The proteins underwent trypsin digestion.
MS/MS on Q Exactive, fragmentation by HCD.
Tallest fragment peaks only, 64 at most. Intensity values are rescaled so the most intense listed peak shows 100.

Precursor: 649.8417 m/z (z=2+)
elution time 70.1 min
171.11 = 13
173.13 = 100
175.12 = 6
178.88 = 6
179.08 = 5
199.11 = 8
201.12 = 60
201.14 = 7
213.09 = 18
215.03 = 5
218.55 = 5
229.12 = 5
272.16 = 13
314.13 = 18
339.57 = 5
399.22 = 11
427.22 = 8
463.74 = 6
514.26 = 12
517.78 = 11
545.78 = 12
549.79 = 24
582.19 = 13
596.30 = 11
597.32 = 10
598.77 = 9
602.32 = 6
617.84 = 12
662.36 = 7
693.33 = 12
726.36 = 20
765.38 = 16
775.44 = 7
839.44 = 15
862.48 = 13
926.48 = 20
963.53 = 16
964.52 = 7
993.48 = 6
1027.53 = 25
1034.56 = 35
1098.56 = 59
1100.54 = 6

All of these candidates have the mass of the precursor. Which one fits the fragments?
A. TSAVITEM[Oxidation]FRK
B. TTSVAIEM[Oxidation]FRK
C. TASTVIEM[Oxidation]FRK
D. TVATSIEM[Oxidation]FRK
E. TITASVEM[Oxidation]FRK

D = TVATSIEM[Oxidation]FRK. Ion matches (b and y): 2 for A, 3 for B, 3 for C, 10 for D and 2 for E.

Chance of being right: 99%
What each peak is: 171.11 [internal-VA], 173.13 [a2], 201.12 [b2], 272.16 [b3], 463.74 [y7²⁺], 514.26 [y8²⁺], 517.78 [y9-CH4SO²⁺], 549.79 [y9²⁺], 597.32 [y4], 617.84 [p-CH4SO²⁺], 662.36 [y5-CH4SO], 726.36 [y5], 775.44 [y6-CH4SO], 839.44 [y6], 862.48 [y7-CH4SO], 926.48 [y7], 1034.56 [y9-CH4SO], 1098.56 [y9]